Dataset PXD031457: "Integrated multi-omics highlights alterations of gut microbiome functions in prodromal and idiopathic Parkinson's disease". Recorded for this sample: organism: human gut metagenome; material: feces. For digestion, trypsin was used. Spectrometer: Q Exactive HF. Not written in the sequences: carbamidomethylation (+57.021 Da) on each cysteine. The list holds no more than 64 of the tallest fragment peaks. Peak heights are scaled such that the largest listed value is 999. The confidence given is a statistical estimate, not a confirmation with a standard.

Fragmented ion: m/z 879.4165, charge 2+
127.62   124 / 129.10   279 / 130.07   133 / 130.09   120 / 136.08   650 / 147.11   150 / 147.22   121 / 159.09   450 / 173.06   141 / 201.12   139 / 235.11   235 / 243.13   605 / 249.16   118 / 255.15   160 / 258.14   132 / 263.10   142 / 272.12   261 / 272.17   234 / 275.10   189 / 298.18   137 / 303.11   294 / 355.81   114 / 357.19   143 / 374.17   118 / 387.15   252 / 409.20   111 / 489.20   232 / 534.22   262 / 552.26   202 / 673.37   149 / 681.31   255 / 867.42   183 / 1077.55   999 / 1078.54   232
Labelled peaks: 147.11 = y1 | 552.26 = y4 | 681.31 = y5 | 867.42 = y7 | 1077.55 = y9 | 173.06 = b2 | 272.12 = b3 | 387.15 = b4 | 534.22 = b5 | 129.10 = y1-H2O | 130.09 = y1-NH3 | 258.14 = y2-H2O | 298.18 = int(PLS)
Peptide: DGVDFFPLSVEFEEK
Probability correct: 99%
Modifications: none
Precursor error: -0.6 ppm
Matched intensity: 42%
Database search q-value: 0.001
Residues the ladder does not order: D1-G2, P7-L8, S9-V10, F12-E14